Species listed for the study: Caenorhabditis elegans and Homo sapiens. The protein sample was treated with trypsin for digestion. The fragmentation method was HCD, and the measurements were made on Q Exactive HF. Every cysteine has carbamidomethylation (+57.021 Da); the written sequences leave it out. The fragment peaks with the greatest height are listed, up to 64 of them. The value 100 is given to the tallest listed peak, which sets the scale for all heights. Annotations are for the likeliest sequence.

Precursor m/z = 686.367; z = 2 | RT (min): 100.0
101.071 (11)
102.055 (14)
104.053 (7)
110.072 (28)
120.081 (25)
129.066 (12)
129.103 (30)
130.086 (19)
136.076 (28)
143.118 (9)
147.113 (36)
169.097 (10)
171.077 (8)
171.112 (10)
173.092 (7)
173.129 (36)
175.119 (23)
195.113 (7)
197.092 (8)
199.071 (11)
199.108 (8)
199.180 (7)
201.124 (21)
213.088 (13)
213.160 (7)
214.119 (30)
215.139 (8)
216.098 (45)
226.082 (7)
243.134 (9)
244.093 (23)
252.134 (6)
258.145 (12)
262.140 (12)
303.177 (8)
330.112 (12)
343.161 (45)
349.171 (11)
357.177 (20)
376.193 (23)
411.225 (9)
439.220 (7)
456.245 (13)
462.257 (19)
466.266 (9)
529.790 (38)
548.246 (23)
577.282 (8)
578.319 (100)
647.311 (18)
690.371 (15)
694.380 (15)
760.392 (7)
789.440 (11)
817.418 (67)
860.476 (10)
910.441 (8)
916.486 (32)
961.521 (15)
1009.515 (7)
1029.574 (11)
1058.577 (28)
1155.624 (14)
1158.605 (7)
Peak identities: [(102.055, "imm. E"), (175.119, "y1"), (197.092, "b2-NH3"), (214.119, "b2"), (343.161, "b3"), (357.177, "internal NEL"), (376.193, "y3"), (439.220, "b4-NH3"), (456.245, "b4"), (548.246, "y5"), (647.311, "y6"), (760.392, "y7"), (817.418, "y8"), (916.486, "y9"), (1029.574, "y10"), (1158.605, "y11")]
Putative IDs:
#1 VNELVGLVGDSNR (prob. 99%)
Molecular formula: C57H98N18O21
Explained intensity: 30%
Backbone bonds with an ion: 9 of 12
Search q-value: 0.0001
Protein match: Mediator of RNA polymerase II transcription subunit 21 (mdt-21, Q6BER6)
Protein positions: 95-107
Organism: Caenorhabditis elegans